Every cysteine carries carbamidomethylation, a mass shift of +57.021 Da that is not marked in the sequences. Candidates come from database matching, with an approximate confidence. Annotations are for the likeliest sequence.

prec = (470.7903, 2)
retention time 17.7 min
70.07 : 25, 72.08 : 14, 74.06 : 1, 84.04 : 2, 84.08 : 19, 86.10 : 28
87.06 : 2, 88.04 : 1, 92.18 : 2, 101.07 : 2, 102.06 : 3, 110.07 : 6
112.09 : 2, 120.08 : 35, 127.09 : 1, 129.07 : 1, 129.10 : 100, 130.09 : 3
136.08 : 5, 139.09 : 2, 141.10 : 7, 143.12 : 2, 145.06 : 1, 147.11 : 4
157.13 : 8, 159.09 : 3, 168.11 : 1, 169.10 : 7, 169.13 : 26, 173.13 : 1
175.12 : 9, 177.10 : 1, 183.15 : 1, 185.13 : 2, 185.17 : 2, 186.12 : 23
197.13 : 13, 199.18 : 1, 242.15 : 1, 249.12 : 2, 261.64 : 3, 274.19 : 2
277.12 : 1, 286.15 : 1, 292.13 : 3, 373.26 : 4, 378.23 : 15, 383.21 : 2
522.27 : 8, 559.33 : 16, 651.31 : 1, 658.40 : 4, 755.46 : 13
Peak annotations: 175.12 (y1) | 274.19 (y2) | 373.26 (y3) | 559.33 (y4) | 658.40 (y5) | 755.46 (y6) | 378.23 (y6^2+) | 186.12 (b2) | 168.11 (b2-18) | 169.10 (b2-17) | 383.21 (int PVW) | 70.07 (imm. P) | 72.08 (imm. V) | 84.08 (imm. K-17) | 112.09 (imm. R-17) | 159.09 (imm. W)
Possible peptides:
1. GKPVWVVR (99%)
Modified residues: none
Precursor error: +0.7 ppm
Share of listed intensity explained: 36%
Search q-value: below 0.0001
Measured neutral mass: 939.566 Da
Order taken from the database: G1-K2

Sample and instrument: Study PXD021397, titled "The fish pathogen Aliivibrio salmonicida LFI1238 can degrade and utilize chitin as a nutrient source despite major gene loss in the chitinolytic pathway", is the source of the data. The biological material was derived from Aliivibrio salmonicida LFI1238. Sample conditions: strain: LFI1238; medium: minimal medium with 1% beta-chitin as sole carbon source; time: mid-exponential phase. Digestion: trypsin. Instrument used: Q Exactive. Fragmentation used: HCD.